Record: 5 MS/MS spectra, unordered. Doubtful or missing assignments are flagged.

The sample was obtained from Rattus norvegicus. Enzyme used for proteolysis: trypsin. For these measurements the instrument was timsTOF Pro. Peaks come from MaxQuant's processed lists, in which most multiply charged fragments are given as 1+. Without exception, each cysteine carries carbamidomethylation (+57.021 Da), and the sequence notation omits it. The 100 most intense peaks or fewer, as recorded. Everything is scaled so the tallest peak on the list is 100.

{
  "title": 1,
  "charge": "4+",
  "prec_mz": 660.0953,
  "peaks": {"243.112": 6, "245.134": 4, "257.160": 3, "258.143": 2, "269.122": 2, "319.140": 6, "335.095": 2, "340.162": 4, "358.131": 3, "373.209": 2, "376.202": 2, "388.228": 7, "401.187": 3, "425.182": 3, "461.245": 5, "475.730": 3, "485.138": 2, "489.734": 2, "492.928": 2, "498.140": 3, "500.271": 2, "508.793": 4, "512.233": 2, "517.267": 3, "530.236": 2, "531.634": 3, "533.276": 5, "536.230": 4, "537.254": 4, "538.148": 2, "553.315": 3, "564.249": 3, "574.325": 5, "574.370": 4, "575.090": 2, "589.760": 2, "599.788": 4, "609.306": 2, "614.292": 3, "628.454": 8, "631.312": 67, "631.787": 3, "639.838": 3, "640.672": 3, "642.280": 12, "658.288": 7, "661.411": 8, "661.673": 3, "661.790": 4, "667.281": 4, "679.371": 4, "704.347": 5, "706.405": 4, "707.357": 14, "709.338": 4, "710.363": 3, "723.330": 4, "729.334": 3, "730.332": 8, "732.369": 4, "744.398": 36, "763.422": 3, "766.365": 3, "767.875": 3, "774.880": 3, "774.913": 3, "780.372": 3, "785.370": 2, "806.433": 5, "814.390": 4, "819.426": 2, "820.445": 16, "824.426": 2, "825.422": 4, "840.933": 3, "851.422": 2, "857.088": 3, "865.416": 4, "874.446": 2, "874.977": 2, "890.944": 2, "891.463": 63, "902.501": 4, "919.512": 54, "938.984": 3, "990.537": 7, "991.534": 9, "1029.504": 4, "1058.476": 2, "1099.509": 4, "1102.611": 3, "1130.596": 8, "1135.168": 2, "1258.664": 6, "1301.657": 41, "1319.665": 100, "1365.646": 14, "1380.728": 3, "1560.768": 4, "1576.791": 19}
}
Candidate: no peptide assigned

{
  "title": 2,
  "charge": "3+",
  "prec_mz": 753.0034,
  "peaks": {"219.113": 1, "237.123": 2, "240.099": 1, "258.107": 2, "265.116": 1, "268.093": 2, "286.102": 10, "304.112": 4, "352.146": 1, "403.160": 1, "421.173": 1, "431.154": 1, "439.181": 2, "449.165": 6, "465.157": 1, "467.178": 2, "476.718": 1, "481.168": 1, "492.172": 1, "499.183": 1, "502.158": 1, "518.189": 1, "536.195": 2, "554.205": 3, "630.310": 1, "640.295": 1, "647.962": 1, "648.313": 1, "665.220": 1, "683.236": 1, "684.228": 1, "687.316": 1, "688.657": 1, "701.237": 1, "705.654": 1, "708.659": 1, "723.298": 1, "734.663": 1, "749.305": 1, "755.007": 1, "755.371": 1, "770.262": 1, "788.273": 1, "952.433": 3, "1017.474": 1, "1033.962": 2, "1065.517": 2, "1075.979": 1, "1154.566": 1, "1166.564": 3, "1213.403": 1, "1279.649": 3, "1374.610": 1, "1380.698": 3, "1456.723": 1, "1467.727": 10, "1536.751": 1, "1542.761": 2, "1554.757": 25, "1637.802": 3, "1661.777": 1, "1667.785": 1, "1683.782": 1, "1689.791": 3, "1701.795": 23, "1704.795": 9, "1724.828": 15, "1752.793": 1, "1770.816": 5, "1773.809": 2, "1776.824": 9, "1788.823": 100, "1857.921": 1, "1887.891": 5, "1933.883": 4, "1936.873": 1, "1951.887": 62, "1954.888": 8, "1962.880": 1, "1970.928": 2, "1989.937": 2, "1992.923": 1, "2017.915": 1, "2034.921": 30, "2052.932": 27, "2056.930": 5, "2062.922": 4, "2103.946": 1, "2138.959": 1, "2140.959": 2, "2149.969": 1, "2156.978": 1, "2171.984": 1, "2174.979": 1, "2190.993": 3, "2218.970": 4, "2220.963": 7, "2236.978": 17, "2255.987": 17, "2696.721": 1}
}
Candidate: DSTYSDTSPPAREEGMVERK isolated at M+2
Match probability: 55%
Competing matches: anything else, 45%
Peaks accounted for:
1788.823 → y16
1951.887 → y17
2034.921 → y18-H2O
2052.932 → y18
1701.795 → y15
1467.727 → y13-H2O
286.102 → b3-H2O
449.165 → b4-H2O
1770.816 → y16-H2O
304.112 → b3
1933.883 → y17-H2O
1380.698 → y12-H2O
554.205 → b5
536.195 → b5-H2O
1683.782 → y15-H2O
770.262 → b7
640.295 → internal PAREEG
265.116 → internal TY
352.146 → internal STY

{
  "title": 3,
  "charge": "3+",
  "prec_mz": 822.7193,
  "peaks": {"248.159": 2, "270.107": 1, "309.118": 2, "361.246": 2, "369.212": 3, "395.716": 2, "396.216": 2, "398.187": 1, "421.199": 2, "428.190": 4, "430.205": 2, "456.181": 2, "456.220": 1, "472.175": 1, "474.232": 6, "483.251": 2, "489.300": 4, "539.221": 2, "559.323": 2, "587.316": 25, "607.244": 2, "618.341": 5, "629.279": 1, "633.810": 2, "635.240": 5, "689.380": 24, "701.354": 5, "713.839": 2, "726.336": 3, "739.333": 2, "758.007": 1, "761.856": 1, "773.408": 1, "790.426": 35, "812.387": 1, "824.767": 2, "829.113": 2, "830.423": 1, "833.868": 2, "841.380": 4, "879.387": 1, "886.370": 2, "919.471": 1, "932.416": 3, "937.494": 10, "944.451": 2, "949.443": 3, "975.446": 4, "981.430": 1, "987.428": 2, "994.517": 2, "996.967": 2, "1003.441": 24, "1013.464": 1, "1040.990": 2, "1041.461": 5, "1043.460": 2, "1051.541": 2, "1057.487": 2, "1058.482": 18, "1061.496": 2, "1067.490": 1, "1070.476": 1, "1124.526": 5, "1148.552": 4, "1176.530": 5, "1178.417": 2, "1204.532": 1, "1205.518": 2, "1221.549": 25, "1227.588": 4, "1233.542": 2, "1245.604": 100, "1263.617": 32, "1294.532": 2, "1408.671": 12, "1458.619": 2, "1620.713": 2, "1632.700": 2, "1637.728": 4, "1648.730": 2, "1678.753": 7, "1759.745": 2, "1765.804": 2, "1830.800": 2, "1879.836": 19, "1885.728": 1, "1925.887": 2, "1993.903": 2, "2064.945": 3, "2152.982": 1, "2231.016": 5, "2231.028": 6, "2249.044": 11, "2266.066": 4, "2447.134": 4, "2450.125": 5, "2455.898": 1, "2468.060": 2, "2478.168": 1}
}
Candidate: AFPSAINQDNYPN[Ammonia-loss]GGFTAEQITK
Match probability: 75%
Competing matches: anything else, 25%
Peaks accounted for:
1245.604 → y12
790.426 → y7
587.316 → b6
1221.549 → b11
689.380 → y6
1879.836 → y17
1058.482 → b10
1408.671 → y13
937.494 → y8
474.232 → b5
2231.028 → y21-NH3
1124.526 → y21++
1041.461 → b10-NH3
701.354 → b7
618.341 → y5
1227.588 → y12-H2O
1637.728 → y15
489.300 → y4
1148.552 → y11
369.212 → internal PSAI
1765.804 → y16
559.323 → a6
1620.713 → y15-NH3
1759.745 → b17-H2O
395.716 → y7++
996.967 → y18++
483.251 → internal PSAIN
1051.541 → y10
361.246 → y3
944.451 → b9
994.517 → y9
1830.800 → b18-H2O
248.159 → y2
309.118 → internal PN[Ammonia-loss]GG
812.387 → b8-NH3
472.175 → internal NQDN
1204.532 → b11-NH3
1067.490 → y20-NH3++
761.856 → y14++
456.220 → b5-H2O
773.408 → y7-NH3

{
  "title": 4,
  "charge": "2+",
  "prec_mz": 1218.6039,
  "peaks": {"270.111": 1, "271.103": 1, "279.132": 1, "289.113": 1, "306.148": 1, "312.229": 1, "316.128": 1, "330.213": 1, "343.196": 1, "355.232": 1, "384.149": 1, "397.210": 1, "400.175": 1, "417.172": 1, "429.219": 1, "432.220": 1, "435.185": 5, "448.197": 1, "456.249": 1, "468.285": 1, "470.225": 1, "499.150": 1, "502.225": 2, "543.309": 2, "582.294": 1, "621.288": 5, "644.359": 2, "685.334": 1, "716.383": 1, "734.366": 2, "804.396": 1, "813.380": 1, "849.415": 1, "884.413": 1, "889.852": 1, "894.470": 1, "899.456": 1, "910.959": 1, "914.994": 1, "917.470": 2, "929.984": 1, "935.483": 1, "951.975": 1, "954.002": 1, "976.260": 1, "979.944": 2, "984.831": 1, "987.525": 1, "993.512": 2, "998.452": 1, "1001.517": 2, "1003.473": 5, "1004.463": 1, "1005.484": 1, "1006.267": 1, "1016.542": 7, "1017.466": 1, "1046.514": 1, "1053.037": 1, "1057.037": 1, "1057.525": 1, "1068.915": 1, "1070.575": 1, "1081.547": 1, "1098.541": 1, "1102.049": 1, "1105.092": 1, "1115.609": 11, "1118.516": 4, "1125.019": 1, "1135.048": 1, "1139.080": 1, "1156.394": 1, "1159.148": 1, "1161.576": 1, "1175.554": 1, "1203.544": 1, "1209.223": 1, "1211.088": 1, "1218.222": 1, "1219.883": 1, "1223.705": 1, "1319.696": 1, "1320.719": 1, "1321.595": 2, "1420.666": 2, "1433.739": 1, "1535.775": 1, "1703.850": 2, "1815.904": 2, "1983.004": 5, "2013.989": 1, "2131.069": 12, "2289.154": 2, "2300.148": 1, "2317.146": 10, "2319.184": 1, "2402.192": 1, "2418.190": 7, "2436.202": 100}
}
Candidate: KDVSLTCLVVGFNPGDISVEWT
Match probability: 99%
Competing matches: -
Explained intensity: 75%
Peaks accounted for:
2436.202 → precursor
2131.069 → b20
1115.609 → b10
2317.146 → b21
1016.542 → b9
1003.473 → y9
435.185 → y3
621.288 → y5
1321.595 → y12
543.309 → b5
917.470 → b8
2289.154 → a21
1001.517 → b19++
734.366 → y6
1815.904 → b17
644.359 → b6
502.225 → internal SVEW
1420.666 → y13
417.172 → y3-H2O
343.196 → b3
306.148 → y2
1433.739 → b13
804.396 → b7
312.229 → internal LVV
1319.696 → b12
951.975 → b18++
1057.037 → b20-H2O++
899.456 → b8-H2O
2300.148 → b21-NH3
1057.525 → b20-NH3++
470.225 → internal PGDIS
384.149 → internal NPGD

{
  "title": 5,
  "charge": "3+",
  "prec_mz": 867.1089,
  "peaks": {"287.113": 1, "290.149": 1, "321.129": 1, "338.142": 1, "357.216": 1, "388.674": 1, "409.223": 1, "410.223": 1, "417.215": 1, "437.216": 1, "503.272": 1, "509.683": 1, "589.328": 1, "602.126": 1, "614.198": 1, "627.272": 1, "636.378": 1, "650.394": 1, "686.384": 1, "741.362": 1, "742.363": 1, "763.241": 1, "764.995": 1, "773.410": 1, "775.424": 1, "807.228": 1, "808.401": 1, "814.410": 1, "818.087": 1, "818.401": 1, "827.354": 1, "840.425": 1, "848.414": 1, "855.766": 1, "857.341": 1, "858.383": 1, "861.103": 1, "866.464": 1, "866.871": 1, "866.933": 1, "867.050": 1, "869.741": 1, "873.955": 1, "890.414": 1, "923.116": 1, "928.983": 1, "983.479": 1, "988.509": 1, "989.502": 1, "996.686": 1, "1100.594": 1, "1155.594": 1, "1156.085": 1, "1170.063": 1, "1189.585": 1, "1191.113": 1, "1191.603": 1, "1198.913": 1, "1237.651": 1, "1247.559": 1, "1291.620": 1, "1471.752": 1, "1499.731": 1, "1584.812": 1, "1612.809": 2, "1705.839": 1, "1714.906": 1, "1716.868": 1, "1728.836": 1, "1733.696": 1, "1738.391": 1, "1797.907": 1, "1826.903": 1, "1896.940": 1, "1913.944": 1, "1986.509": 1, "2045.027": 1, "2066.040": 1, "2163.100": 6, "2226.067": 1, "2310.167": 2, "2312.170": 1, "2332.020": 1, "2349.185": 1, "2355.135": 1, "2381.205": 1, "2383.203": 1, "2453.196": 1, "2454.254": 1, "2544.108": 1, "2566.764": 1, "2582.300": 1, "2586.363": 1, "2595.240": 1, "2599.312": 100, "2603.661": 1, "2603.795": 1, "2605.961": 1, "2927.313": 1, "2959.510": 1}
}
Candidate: FAAFPTTKTYFSHIDVSPGSAQVK
Match probability: 90%
Competing matches: -
Explained intensity: 90%
Peaks accounted for:
2599.312 → precursor
2163.100 → y20
1612.809 → b14
2310.167 → y21
1499.731 → b13
1826.903 → b16
773.410 → y8
2381.205 → y22
290.149 → b3
686.384 → y7
437.216 → b4
1913.944 → b17
861.103 → precursor-H2O+++
1584.812 → a14
2066.040 → y19
1237.651 → y12
1100.594 → y11
2226.067 → b21
409.223 → a4
818.087 → y23+++
1155.594 → y21++
1191.113 → y22++
357.216 → y3-NH3
1471.752 → y14
589.328 → y6
2453.196 → b23
741.362 → b13-H2O++